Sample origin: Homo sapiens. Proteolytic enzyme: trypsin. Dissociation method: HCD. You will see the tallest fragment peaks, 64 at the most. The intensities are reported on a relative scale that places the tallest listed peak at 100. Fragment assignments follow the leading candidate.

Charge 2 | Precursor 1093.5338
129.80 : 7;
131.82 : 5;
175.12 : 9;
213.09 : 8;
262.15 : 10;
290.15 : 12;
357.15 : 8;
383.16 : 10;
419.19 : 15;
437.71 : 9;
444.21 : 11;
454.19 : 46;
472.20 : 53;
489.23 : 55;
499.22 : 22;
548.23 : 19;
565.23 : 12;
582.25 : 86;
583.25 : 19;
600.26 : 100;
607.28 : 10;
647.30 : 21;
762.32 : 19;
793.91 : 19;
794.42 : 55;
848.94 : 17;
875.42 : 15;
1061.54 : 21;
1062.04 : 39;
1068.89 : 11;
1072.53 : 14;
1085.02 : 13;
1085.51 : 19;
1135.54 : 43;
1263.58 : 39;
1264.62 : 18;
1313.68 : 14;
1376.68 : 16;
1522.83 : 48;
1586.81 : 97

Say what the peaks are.
ion	m/z
y(1)	175.12
y(2)	290.15
y(3)	419.19
y(4)	548.23
y(5)	647.30
y(6)	762.32
y(7)	875.42
y(9)	1135.54
y(10)	1263.58
y(11)	1376.68
y(13)	1586.81
y(13)++	793.91
b(5)	472.20
b(6)	600.26
y(14)-H2O++	848.94
b(4)-H2O	383.16
b(5)-H2O	454.19
b(6)-H2O	582.25
a(5)	444.21
parent-CH4SO++	1061.54
parent-NH3++	1085.02
internal PD	213.09
internal PDSAQ	499.22
parent-NH3++ isotope	1085.51

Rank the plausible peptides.
TPDSAQPLLQLM[Oxidation]LDVEEDR
Posterior probability: 99%

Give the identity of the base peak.
Peak at m/z 600.26, assigned b(6): the first 6 residues (TPDSAQ), charge 1+.

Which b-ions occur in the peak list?
b5 and b6.

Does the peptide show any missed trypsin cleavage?
Zero.

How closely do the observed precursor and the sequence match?
Calc. m/z 1093.5359, error -1.9 ppm.